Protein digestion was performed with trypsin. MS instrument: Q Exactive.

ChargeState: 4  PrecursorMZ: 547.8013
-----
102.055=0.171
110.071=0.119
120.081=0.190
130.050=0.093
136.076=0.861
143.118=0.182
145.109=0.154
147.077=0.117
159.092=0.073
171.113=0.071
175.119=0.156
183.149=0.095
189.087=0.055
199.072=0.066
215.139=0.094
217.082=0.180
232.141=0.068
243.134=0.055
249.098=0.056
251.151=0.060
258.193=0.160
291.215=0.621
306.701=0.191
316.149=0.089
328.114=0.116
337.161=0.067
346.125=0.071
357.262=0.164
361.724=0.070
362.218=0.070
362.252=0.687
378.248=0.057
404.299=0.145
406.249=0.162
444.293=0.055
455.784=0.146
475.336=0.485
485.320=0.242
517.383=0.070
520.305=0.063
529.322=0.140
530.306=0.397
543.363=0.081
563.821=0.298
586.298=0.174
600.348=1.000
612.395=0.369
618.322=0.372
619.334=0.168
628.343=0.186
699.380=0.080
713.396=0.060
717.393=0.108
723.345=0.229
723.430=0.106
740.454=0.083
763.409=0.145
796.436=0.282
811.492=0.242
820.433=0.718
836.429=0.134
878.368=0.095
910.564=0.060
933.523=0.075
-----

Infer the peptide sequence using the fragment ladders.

Converting the precursor at m/z 547.8013 (4+) to neutral mass gives 2187.176 Da.

y ladder as read from the C-terminus, with water plus a proton (19.018) as the base:
y1 291.215: +272.197 = K(+144.10)
y2 362.252: +71.037 = A
y3 475.336: +113.084 = L/I
y4 612.395: +137.059 = H
y5 740.454: +128.059 = Q
y6 811.492: +71.038 = A
y7 910.564: +99.072 = V
MH+ minus the last y ion: 1277.62 = a gap (residues unknown)

With a proton (1.007) as the starting point, the b ladder from the N-terminus reads:
b1 258.193: +257.186 = L/I with the terminal +144.10
b2 357.262: +99.069 = V
b3 485.320: +128.058 = Q
b4 600.348: +115.028 = D
b5 763.409: +163.061 = Y
b6 820.433: +57.024 = G
b7 933.523: +113.090 = L/I

Given the precursor mass, the b ion at 933.523 and the y ion at 910.564 break bonds that are 345.10 apart: a gap (residues unknown)

Combined: (itraq4)-LVQDYGL{345.10}VAQHLAK(itraq4). These steps give only the mass of each gap. L = Leu or Ile.

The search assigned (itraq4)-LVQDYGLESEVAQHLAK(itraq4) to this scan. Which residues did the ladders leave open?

- ESE: calculated 345.117, observed 345.10
Calculated mass 2187.178 Da; observed 2187.176 Da.

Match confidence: 99%
Assignments: 102.055 is immonium E; 110.071 is immonium H; 136.076 is immonium Y; 143.118 is int(GL-28); 145.109 is intact tag; 171.113 is int(GL); 189.087 is int(ES-28); 199.072 is int(ES-18); 215.139 is int(LE-28); 217.082 is int(ES); 243.134 is int(LE); 251.151 is int(HL); 258.193 is b1; 291.215 is y1; 306.701 is y4^2+; 316.149 is int(SEV); 328.114 is int(ESE-18); 337.161 is int(AQH); 346.125 is int(ESE); 357.262 is b2; 362.218 is y5-17^2+; 362.252 is y2; 406.249 is y6^2+; 455.784 is y7^2+; 475.336 is y3; 485.320 is b3; 520.305 is y8^2+; 563.821 is y9^2+; 600.348 is b4; 612.395 is y4; 619.334 is y10-18^2+; 628.343 is y10^2+; 713.396 is y12^2+; 723.430 is y5-17; 740.454 is y5; 763.409 is b5; 811.492 is y6; 820.433 is b6; 910.564 is y7; 933.523 is b7